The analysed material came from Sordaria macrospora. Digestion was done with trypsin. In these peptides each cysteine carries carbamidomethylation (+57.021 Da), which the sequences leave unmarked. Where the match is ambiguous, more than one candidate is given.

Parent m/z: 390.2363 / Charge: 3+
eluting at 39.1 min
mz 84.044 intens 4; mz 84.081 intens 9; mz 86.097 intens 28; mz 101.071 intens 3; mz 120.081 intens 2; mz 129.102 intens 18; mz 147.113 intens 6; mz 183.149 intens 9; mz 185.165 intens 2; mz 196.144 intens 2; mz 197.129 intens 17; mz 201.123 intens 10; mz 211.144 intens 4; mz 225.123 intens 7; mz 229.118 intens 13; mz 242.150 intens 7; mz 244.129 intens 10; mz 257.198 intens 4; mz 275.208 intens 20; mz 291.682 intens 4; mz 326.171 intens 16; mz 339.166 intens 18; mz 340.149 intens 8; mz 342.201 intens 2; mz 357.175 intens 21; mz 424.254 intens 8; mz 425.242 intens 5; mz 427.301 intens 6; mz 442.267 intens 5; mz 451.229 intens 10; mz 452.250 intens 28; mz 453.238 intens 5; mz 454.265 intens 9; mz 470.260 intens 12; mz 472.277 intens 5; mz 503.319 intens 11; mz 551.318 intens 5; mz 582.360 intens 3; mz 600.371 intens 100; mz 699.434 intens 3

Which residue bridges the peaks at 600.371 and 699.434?
The match is valine (V): gap 99.063, residue mass 99.068.

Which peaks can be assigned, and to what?
147.11 is y1 +K, 275.21 is y2 +K, 503.32 is y4 +LD, 600.37 is y5 +P, 699.43 is y6 +V, 242.15 is b2 +QL, 357.18 is b3 +D, 470.26 is b4 +L, 129.10 is y1-H2O, 257.20 is y2-H2O, 582.36 is y5-H2O, 291.68 is y5-H2O²⁺, 225.12 is b2-NH3, 339.17 is b3-H2O, 340.15 is b3-NH3, 452.25 is b4-H2O, 453.24 is b4-NH3, 551.32 is b5-H2O, 101.07 is a1, 442.27 is a4, 183.15 is PL-CO internal, 197.13 is VP internal, 201.12 is LD-CO internal, 211.14 is PL internal, 229.12 is LD internal, 244.13 is DK internal, 326.17 is PLD internal, 342.20 is LDL internal, 425.24 is DLVP internal, 454.27 is PLDK internal, 84.04 is imm(Q-NH3), 84.08 is imm(K-NH3), 86.10 is imm(L/I)

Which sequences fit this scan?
{"QLDLVPLDKK": "99%"}

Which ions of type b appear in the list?
b2, b3 and b4.

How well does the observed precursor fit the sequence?
The mass error is +0.6 ppm, as the calculated m/z is 390.2361.

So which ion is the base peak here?
The m/z 600.371 peak is y5, meaning the last 5 residues (PLDKK), charge 1+.

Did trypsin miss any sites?
Yes, 1; the enzyme did not cut after K9.